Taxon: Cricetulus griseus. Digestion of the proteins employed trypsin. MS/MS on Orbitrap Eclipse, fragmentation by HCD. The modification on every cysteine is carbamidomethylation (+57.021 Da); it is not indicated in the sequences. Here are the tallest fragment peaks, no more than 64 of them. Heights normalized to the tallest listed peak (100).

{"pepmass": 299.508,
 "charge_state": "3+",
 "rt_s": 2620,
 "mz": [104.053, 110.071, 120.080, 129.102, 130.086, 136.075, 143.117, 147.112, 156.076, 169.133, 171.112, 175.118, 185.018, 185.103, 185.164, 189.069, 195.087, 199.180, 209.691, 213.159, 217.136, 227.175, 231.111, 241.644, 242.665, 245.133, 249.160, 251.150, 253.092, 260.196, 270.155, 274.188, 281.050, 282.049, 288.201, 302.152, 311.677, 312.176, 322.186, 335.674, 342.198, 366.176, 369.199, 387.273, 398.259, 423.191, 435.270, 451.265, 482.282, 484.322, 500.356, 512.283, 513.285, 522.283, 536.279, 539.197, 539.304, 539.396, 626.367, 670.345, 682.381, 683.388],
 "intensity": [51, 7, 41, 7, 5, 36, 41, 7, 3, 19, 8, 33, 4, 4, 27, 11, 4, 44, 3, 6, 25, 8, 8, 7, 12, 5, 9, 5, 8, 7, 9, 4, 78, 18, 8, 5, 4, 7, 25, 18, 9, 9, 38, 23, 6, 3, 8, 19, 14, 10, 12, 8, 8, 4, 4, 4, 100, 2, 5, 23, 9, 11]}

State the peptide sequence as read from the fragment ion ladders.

With m/z 299.508 and charge 3+, the precursor has a neutral mass of 895.502 Da.

y-ion series, C-terminus onward, starting at 19.018 (water plus a proton):
y1 175.118: +156.100 = R
y2 312.176: +137.058 = H
y3 369.199: +57.023 = G
y4 482.282: +113.083 = L/I
y5 539.304: +57.022 = G
y6 670.345: +131.041 = M
Gap from the last y ion to MH+: 226.16 = possibly L/I + L/I

Sequence with mass gaps: <gap 226.16>MGLGHR. L = Leu or Ile.

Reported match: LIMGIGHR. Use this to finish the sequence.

LI weighs 226.168, for the gap of 226.16.
Whole peptide: calculated 895.506 Da, measured 895.502.

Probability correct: 99%
Fragment annotation:
175.118,y(1)
312.176,y(2)
369.199,y(3)
185.103,y(3)²⁺
482.282,y(4)
241.644,y(4)²⁺
539.304,y(5)
270.155,y(5)²⁺
670.345,y(6)
335.674,y(6)²⁺
227.175,b(2)
522.283,y(5)-NH3
199.180,a(2)
302.152,internal IMG
104.053,imm. M
110.071,imm. H